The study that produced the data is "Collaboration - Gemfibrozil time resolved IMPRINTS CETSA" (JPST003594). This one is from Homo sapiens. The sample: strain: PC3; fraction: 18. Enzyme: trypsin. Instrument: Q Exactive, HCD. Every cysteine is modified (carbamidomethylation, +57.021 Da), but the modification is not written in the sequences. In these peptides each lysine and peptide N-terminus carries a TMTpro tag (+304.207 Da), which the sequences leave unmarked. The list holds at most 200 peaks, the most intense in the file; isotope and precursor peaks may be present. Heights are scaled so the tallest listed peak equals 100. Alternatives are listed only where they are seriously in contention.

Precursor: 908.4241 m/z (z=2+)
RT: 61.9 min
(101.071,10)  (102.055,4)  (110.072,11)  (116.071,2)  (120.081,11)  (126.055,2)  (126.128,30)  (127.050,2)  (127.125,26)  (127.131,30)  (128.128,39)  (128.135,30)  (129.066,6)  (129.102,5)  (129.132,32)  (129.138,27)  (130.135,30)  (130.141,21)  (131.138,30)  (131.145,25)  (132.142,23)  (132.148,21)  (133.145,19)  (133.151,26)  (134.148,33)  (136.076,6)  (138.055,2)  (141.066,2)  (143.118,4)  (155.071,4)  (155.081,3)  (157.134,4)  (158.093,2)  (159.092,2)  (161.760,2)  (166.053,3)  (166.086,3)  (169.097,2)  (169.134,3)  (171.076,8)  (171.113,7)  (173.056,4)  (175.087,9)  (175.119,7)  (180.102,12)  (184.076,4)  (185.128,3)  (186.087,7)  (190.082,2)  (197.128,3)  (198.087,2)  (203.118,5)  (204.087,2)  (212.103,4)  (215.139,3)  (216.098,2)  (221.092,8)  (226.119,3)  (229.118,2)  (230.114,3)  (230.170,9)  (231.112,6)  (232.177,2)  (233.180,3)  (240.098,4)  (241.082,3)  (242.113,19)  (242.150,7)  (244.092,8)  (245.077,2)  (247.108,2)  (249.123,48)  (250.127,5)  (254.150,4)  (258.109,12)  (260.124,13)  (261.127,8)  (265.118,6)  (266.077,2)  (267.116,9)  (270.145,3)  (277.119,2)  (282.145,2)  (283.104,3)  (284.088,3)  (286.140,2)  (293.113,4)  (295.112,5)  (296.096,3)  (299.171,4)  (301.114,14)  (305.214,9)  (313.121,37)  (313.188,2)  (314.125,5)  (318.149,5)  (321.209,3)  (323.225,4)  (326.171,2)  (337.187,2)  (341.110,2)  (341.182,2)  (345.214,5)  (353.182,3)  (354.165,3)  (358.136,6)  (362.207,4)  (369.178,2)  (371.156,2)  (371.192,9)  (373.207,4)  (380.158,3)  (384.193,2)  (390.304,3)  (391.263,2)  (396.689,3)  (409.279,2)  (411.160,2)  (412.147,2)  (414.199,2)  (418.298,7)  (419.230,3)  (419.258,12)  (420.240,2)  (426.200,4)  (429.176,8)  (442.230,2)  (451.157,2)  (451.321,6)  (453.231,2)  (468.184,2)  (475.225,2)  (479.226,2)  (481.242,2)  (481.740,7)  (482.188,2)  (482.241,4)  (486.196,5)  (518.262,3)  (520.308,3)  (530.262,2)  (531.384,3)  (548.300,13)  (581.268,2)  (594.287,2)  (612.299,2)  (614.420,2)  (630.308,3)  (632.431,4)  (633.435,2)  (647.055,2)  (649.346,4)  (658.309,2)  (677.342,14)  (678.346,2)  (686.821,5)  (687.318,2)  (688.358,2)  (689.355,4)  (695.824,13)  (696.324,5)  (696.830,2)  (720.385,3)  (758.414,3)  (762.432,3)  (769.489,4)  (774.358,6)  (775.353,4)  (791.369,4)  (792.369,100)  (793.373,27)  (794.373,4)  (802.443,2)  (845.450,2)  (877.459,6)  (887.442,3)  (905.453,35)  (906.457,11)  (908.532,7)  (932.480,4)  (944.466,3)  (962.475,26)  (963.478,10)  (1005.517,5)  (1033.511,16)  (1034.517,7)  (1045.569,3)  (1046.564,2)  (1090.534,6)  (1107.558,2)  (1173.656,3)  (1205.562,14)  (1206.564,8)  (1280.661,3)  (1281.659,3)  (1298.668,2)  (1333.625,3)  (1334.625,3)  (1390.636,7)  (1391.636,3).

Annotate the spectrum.
792.37 -> b4; 249.12 -> y2-CH4SO; 128.13 -> tag reporter; 313.12 -> y2; 905.45 -> b5; 134.15 -> tag reporter; 129.13 -> tag reporter; 126.13 -> tag reporter; 128.14 -> tag reporter; 130.14 -> tag reporter; 131.14 -> tag reporter; 127.13 -> tag reporter; 129.14 -> tag reporter; 793.37 -> b4 iso1; 127.13 -> tag reporter; 133.15 -> tag reporter; 962.48 -> b6; 131.15 -> tag reporter; 132.14 -> tag reporter; 132.15 -> tag reporter; 130.14 -> tag reporter; 133.15 -> tag reporter; 1033.51 -> b7; 677.34 -> b3; 1205.56 -> b9; 301.11 -> internal GDQ; 548.30 -> b2; 419.26 -> b1; 120.08 -> immonium F; 906.46 -> b5 iso1; 963.48 -> b6 iso1; 101.07 -> immonium Q; 305.21 -> intact tag; 1206.56 -> b9 iso1; 244.09 -> internal AGD; 186.09 -> internal GAG; 1034.52 -> b7 iso1; 242.15 -> internal IGA; 1390.64 -> b11; 1090.53 -> b8; 774.36 -> b4-H2O; 358.14 -> internal GDQG; 877.46 -> a5; 318.15 -> internal GLM(ox); 295.11 -> y2-H2O; 250.13 -> y2-CH4SO iso1; 1005.52 -> a7; 314.13 -> y2 iso1; 102.06 -> immonium E; 299.17 -> internal QGL; 649.35 -> a3; 362.21 -> y3-CH4SO; 794.37 -> b4 iso2; 1333.63 -> b10; 166.09 -> y1; 1334.63 -> b10 iso1; 419.23 -> y4-CH4SO; 520.31 -> a2; 1391.64 -> b11 iso1; 944.47 -> b6-H2O; 887.44 -> b5-H2O; 391.26 -> a1; 286.14 -> internal DIG; 678.35 -> b3 iso1; 414.20 -> internal DQGL

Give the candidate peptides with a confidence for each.
NEEDIGAGDQGLM(ox)F
ID confidence: 99%

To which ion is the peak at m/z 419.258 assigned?
It is b1 at m/z 419.258: the first residue (N), charge 1+.

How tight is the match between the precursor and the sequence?
From the calculated m/z, 908.4231, an error of +1.1 ppm follows.

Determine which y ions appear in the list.
y1 and y2.